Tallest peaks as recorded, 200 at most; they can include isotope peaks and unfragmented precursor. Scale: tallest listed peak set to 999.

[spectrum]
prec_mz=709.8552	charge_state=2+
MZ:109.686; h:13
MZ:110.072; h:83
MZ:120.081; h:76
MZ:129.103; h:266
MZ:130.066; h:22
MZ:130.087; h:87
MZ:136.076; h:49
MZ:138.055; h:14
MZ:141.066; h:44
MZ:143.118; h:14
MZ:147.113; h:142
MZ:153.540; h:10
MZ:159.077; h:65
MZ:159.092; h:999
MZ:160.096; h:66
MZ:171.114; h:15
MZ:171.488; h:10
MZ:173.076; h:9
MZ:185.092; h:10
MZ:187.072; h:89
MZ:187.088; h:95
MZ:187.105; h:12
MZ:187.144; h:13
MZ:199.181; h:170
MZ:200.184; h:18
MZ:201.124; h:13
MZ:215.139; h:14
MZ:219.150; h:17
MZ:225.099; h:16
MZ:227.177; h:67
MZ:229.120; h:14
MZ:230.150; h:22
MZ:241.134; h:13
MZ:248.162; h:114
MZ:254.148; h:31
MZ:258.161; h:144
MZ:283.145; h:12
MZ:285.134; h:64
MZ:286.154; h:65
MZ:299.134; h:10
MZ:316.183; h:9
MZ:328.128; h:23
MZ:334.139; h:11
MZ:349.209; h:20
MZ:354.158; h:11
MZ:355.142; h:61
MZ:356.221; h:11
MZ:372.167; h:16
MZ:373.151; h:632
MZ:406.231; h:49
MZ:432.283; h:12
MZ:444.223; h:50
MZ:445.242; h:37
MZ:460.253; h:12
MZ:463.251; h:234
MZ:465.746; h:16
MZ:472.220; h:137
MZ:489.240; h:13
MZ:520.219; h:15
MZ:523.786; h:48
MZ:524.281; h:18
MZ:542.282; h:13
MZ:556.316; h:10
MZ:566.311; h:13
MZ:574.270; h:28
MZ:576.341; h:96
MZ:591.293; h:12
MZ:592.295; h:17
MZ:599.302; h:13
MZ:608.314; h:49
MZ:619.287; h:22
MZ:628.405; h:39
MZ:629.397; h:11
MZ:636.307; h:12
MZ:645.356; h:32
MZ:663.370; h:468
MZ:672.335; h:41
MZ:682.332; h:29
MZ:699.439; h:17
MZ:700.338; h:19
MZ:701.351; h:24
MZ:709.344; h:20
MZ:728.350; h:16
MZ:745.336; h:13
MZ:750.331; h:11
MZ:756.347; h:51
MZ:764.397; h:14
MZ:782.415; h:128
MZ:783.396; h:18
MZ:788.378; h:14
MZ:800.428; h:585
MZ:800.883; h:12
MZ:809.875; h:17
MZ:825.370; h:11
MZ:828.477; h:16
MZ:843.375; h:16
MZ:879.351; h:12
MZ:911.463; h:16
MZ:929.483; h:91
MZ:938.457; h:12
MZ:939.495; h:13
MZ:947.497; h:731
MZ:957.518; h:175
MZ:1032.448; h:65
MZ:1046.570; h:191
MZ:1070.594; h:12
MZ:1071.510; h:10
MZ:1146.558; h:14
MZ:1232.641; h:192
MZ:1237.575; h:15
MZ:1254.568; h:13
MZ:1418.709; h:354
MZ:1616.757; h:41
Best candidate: GEWVFHSIGGTTK (high)
Formula: C65H95N17O19
Error: -2.2 ppm
Matched intensity: 82%
Source protein: Biotin carboxylase (SMACR_09567, A0A8S8ZG96)
Protein positions: 1483-1495
Protein's organism: Sordaria macrospora
Identified fragments: 147.113: y1, 248.162: y2, 349.209: y3, 406.231: y4, 463.251: y5, 576.341: y6, 663.370: y7, 800.428: y8, 947.497: y9, 1046.570: y10, 523.786: y10++, 1232.641: y11, 187.072: b2, 373.151: b3, 472.220: b4, 619.287: b5, 756.347: b6, 843.375: b7, 129.103: y1-H2O, 130.087: y1-NH3, 230.150: y2-H2O, 445.242: y5-H2O, 645.356: y7-H2O, 782.415: y8-H2O, 783.396: y8-NH3, 929.483: y9-H2O, 608.314: y11-NH3++, 672.335: y12-H2O++, 355.142: b3-H2O, 825.370: b7-H2O, 938.457: b8-H2O, 159.077: a2, 444.223: a4, 591.293: a5, 728.350: a6, 701.351: precursor-NH3++, 1418.709: precursor, 143.118: int IG-CO, 171.114: int IG, 201.124: int SI, 225.099: int HS, 258.161: int WV-CO, 285.134: int FH, 286.154: int WV, 354.158: int FHS-H2O, 372.167: int FHS, 110.072: immonium H, 120.081: immonium F, 159.092: immonium W, 160.096: immonium W isotope

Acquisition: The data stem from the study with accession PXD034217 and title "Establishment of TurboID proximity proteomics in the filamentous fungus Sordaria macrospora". In terms of species, the sample is from Sordaria macrospora. Recorded for this sample: material: mycelium; medium: Sordaria Westergaard's medium with 50 nM biotin and 40 mg/L arginine; time: 4 days growth; treatment: biotin boost 10 µM, 30 min; extract: biotin affinity purification (Strep-Tactin). Enzyme: trypsin. Instrument used: Q Exactive HF. The software merged each recognised isotope cluster into one peak at charge 1.